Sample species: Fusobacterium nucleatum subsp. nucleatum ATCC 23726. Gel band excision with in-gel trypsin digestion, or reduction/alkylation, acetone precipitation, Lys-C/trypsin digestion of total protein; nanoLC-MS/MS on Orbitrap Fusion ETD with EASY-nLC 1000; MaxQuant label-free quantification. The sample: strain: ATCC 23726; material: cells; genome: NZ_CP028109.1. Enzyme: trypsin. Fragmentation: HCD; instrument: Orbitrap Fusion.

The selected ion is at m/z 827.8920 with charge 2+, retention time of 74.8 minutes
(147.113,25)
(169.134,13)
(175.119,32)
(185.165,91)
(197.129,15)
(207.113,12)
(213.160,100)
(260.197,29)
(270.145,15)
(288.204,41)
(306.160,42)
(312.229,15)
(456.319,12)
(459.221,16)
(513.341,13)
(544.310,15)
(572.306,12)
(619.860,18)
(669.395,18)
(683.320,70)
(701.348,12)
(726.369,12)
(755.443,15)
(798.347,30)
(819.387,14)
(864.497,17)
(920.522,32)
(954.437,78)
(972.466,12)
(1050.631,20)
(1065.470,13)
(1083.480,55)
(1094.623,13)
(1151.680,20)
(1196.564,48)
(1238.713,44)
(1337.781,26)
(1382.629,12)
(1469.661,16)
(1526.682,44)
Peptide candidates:
1. KGSGELEGVDFTEMR (prob. 0.99)
Modifications: none; Chemical formula: C69H111N19O26S; Monoisotopic mass: 1653.7668 Da; Precursor error: +1.6 ppm; Intensity explained: 46%; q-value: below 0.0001; Residues the ladder does not order: G4-E5, G8-V9, F11-E13
Ions assigned: 175.119 (y1) | 306.160 (y2) | 683.320 (y5) | 798.347 (y6) | 954.437 (y8) | 1083.480 (y9) | 1196.564 (y10) | 1382.629 (y12) | 1469.661 (y13) | 1526.682 (y14) | 459.221 (b5) | 572.306 (b6) | 701.348 (b7) | 972.466 (b10) | 1065.470 (y9-H2O) | 544.310 (a6) | 819.387 (precursor-NH3++)